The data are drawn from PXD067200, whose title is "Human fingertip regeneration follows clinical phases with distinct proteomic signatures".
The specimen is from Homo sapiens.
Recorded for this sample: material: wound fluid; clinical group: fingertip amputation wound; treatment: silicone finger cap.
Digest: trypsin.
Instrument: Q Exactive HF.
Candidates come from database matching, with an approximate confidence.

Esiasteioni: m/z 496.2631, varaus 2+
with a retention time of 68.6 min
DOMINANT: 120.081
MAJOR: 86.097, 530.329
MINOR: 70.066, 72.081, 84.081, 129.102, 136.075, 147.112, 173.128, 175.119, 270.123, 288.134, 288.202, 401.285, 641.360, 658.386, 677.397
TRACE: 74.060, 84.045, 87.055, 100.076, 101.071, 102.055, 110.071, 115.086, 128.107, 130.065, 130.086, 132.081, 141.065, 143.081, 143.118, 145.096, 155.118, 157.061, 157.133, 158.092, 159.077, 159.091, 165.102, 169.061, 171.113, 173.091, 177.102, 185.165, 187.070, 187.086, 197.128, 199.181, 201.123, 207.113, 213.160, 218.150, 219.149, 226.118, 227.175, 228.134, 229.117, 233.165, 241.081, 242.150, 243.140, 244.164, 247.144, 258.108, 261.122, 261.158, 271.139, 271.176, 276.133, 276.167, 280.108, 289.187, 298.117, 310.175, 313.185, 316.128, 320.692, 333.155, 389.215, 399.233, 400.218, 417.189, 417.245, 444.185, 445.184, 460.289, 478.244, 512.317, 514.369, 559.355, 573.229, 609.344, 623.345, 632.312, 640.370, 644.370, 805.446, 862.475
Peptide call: EGFQELLR (confidence 0.99)
Mods: none
Calculated mass: 990.5134 Da
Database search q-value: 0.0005
Species: Homo sapiens
Observed mass: 990.512 Da
Peak labels: y1 at 175.119, y2 at 288.202, y3 at 401.285, y4 at 530.329, y5 at 658.386, y6 at 805.446, y7 at 862.475, b2 at 187.070, y1-NH3 at 158.092, y2-NH3 at 271.176, y4-H2O at 512.317, y5-H2O at 640.370, y5-NH3 at 641.360, y5-H2O(2+) at 320.692, b2-H2O at 169.061, b3-H2O at 316.128, b4-H2O at 444.185, b5-H2O at 573.229, a1 at 102.055, a2 at 159.077, LL-CO internal at 199.181, LL internal at 227.175, QE internal at 258.108, FQ internal at 276.133, GFQ internal at 333.155, immonium E-H2O at 84.045, immonium L/I at 86.097, immonium Q at 101.071, immonium F at 120.081